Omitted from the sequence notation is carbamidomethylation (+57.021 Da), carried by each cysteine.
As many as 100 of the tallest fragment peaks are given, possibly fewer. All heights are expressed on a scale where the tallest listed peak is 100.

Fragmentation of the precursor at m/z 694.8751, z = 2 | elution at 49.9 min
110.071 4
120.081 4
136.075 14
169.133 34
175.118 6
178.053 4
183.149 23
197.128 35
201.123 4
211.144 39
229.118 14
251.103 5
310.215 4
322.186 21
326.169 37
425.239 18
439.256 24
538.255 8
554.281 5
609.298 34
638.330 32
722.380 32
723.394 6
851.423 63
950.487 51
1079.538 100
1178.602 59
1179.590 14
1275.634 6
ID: LPVEVELASEFR
Assignment confidence: 0.99
Explained intensity: 92%
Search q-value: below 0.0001
From protein: Glutamine--fructose-6-phosphate aminotransferase [isomerizing] (glmS, A0A9R0NRC8)
Taxon: Amycolatopsis mediterranei
Observed mass: 1387.736 Da
Residues whose order the peaks leave open: S9-E10
Peak annotations: 120.081 imm(F); 169.133 internal-PV-CO; 175.118 y1; 183.149 a2; 197.128 internal-PV; 201.123 internal-VE-CO; 211.144 b2; 229.118 internal-VE; 310.215 b3; 322.186 y2; 326.169 internal-PVE; 425.239 internal-PVEV; 439.256 b4; 538.255 y4; 554.281 internal-PVEVE; 609.298 y5; 638.330 y11++; 722.380 y6; 851.423 y7; 950.487 y8; 1079.538 y9; 1178.602 y10

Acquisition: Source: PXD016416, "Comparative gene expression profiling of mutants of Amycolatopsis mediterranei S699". Material from Amycolatopsis mediterranei S699 was analysed. Sample details: material: cells. Cleaved with trypsin. The instrument used was Q Exactive.